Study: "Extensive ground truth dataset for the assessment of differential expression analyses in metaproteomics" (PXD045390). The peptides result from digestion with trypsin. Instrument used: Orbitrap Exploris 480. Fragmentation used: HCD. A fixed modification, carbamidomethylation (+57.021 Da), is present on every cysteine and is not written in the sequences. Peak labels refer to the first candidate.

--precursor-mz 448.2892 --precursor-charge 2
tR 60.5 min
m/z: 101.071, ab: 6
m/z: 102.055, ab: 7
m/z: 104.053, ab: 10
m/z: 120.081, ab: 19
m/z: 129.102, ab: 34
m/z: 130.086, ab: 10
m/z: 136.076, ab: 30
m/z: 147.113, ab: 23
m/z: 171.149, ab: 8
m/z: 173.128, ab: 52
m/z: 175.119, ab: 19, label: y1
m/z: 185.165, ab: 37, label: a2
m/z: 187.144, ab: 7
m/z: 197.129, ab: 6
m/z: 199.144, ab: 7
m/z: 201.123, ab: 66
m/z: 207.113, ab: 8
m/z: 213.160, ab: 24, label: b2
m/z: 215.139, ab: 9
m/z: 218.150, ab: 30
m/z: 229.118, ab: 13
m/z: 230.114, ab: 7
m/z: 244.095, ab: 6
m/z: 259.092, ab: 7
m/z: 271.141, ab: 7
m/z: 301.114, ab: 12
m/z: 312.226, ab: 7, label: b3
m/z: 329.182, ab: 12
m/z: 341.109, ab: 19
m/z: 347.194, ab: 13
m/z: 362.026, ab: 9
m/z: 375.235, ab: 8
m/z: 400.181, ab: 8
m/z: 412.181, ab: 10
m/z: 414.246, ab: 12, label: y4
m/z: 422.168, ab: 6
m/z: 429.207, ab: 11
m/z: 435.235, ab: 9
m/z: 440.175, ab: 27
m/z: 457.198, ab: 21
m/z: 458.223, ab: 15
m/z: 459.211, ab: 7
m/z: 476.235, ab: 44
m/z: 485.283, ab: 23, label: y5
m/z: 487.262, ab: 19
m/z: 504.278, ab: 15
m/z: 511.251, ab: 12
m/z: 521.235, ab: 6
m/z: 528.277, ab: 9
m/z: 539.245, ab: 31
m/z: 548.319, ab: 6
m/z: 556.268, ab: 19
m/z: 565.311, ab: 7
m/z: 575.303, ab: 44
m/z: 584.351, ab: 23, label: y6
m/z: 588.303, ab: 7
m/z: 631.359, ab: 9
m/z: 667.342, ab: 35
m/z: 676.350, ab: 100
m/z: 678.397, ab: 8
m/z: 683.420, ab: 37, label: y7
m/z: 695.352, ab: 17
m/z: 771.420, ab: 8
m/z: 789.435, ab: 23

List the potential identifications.
LVVVAPAAR
Posterior probability: 99%
Probable second peptide in the scan: VGNEGVITVEEAK/3 at m/z 448.90, with 147.113 = y1, 218.150 = y2, 271.141 = b3, 347.194 = y3, 400.181 = b4, 476.235 = y4, 556.268 = b6, 575.303 = y5, 676.350 = y6, 789.435 = y7